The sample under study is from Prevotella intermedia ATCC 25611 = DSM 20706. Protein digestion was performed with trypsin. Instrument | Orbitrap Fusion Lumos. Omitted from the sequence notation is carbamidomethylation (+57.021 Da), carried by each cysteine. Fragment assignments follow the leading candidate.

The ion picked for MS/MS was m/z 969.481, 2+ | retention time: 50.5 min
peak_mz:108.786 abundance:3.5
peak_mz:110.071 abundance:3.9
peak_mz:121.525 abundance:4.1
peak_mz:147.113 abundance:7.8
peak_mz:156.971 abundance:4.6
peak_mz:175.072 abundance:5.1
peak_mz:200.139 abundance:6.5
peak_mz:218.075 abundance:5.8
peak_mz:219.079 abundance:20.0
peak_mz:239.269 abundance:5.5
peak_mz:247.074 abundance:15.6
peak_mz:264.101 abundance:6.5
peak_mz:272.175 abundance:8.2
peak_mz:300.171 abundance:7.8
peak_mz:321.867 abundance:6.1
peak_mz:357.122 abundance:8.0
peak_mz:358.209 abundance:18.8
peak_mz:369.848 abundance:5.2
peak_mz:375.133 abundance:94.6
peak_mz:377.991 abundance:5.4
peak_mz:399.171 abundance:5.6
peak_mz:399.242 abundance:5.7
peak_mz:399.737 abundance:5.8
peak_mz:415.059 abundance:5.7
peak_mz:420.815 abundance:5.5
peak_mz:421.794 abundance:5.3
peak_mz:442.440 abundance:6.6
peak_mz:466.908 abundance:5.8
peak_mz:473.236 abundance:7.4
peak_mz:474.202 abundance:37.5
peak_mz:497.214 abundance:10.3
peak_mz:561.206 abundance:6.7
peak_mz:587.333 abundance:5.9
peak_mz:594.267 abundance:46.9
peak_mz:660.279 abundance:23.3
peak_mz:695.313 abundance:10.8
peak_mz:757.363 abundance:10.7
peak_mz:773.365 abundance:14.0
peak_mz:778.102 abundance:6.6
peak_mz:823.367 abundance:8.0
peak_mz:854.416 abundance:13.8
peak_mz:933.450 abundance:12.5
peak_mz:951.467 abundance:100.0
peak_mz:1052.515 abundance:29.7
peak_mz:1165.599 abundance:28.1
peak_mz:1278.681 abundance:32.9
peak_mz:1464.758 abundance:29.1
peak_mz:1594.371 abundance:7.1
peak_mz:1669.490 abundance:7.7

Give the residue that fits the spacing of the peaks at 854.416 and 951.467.
The step is 97.051; proline (P) has residue mass 97.053 and matches it.

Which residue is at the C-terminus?
Lysine (K)

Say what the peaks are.
Imm-H at 110.071; y1 at 147.113; a2 at 219.079; b2 at 247.074; WI-CO internal at 272.175; WI internal at 300.171; b3-H2O at 357.122; y3 at 358.209; b3 at 375.133; VWI internal at 399.242; y4 at 473.236; b4 at 474.202; PHFD internal at 497.214; PPHFD internal at 594.267; b5 at 660.279; y6 at 757.363; b6 at 773.365; y7 at 854.416; y8-H2O at 933.450; y8 at 951.467; y9 at 1052.515; y10 at 1165.599; y11 at 1278.681; y12 at 1464.758

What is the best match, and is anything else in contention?
DMQVWIITPPHFDPNK
Certainty: confident, 99%

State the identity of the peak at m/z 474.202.
m/z 474.202 is b4: the first 4 residues (DMQV), charge 1+.

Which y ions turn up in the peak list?
y1, y3, y4, y6, y7, y8, y9, y10, y11 and y12.

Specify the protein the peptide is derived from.
Prolyl oligopeptidase family protein (PI172_0902, A0AAD1F6W9), residues 473 to 488; number of other genes with the same peptide: 13.

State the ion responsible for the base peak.
What appears at m/z 951.467 is y8, namely the last 8 residues (PPHFDPNK), charge 1+.